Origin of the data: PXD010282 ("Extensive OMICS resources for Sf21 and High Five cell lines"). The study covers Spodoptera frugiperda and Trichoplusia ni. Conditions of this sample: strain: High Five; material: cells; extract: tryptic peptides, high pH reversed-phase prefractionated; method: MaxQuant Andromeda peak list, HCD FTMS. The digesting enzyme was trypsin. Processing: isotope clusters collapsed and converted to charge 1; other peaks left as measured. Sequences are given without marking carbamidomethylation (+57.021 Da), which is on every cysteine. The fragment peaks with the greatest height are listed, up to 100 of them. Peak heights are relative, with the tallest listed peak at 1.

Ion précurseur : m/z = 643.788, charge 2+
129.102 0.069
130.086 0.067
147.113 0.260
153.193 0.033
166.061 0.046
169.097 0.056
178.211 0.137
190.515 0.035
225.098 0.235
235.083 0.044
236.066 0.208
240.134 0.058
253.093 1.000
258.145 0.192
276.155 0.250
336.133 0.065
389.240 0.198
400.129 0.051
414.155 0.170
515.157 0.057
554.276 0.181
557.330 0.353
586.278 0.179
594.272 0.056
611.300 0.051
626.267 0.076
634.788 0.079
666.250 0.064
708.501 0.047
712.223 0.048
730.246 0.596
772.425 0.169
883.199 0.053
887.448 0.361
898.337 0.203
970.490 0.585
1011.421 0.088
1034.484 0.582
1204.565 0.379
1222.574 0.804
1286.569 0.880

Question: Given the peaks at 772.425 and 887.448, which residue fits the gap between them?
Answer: Delta = 115.023; match: aspartate (D) (residue mass 115.027).

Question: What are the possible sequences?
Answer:
1) DHM(+15.99)DTNPALEK | 0.99

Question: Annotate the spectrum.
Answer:
mz,ion
147.113,y1+
276.155,y2+
389.240,y3+
557.330,y5+
772.425,y7+
887.448,y8+
1034.484,y9+
586.278,y10++
253.093,b2+
400.129,b3+
515.157,b4+
730.246,b6+
414.155,b7++
898.337,b8+
1011.421,b9+
129.102,y1-H2O+
130.086,y1-NH3+
258.145,y2-H2O+
970.490,y9-CH4SO+
554.276,y10-CH4SO++
235.083,b2-H2O+
336.133,b3-CH4SO+
666.250,b6-CH4SO+
225.098,a2+
634.788,precursor-H2O++
1286.569,precursor+
169.097,internal PA

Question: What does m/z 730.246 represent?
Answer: Assignment for m/z 730.246: b6+, i.e. the first 6 residues (DHMDTN), charge 1+.

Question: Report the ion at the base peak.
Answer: The peak at m/z 253.093 comes from b2+, that is, the first 2 residues (DH), charge 1+.